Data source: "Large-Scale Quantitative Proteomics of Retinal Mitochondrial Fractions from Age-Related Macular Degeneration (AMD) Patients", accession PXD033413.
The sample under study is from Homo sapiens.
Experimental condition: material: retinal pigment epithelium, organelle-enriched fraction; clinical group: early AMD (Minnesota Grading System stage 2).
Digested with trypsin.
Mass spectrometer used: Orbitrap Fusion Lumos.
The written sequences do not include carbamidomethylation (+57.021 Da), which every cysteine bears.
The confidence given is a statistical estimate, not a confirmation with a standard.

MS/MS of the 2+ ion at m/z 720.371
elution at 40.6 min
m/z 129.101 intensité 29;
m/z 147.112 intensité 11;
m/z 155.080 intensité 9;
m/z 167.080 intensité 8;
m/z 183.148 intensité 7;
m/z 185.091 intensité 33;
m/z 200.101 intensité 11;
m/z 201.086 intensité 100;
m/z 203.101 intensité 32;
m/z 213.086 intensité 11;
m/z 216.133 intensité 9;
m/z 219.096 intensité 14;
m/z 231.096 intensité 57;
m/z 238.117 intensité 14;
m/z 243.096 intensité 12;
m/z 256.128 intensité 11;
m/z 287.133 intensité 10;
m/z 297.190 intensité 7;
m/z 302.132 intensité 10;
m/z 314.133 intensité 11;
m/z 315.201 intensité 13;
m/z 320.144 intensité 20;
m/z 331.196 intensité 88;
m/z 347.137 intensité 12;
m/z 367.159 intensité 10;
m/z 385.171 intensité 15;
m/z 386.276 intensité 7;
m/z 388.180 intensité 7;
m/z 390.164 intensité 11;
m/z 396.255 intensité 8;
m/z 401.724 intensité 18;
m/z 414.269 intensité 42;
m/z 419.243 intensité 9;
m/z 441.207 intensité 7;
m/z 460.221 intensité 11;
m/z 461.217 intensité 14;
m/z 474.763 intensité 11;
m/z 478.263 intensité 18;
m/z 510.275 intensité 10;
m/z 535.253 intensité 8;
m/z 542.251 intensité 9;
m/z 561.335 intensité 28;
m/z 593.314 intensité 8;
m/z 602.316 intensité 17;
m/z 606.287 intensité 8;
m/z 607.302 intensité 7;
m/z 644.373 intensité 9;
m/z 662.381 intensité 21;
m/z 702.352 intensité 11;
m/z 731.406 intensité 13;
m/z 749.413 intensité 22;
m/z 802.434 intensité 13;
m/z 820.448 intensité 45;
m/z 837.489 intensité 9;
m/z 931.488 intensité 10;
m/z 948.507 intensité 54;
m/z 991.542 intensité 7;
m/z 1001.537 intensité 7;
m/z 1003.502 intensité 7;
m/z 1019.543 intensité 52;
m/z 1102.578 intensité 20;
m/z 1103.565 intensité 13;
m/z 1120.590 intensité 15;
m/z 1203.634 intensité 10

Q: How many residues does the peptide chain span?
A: 14 amino acid residues.

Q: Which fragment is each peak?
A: 219.10 -> y2 +EA | 320.14 -> y3 +T | 216.13 -> b2 +KS | 315.20 -> b3 +V | 414.27 -> b4 +V | 561.34 -> b5 +F | 662.38 -> b6 +T | 749.41 -> b7 +S | 820.45 -> b8 +A | 948.51 -> b9 +Q | 474.76 -> b9++ | 1019.54 -> b10 +A | 510.28 -> b10++ | 1120.59 -> b11 +T | 201.09 -> y2-H2O | 302.13 -> y3-H2O | 297.19 -> b3-H2O | 396.26 -> b4-H2O | 644.37 -> b6-H2O | 731.41 -> b7-H2O | 802.43 -> b8-H2O | 401.72 -> b8-H2O++ | 931.49 -> b9-NH3 | 1001.54 -> b10-H2O | 1102.58 -> b11-H2O | 1103.57 -> b11-NH3 | 1203.63 -> b12-H2O | 602.32 -> b12-H2O++ | 386.28 -> a4 | 991.54 -> a10 | 185.09 -> int TT-H2O | 200.10 -> int AQ | 203.10 -> int TT | 213.09 -> int TE-H2O | 231.10 -> int TE | 287.13 -> int SAQ | 388.18 -> int TSAQ

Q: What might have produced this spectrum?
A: KSVVFTSAQATTEA
Certainty: 99%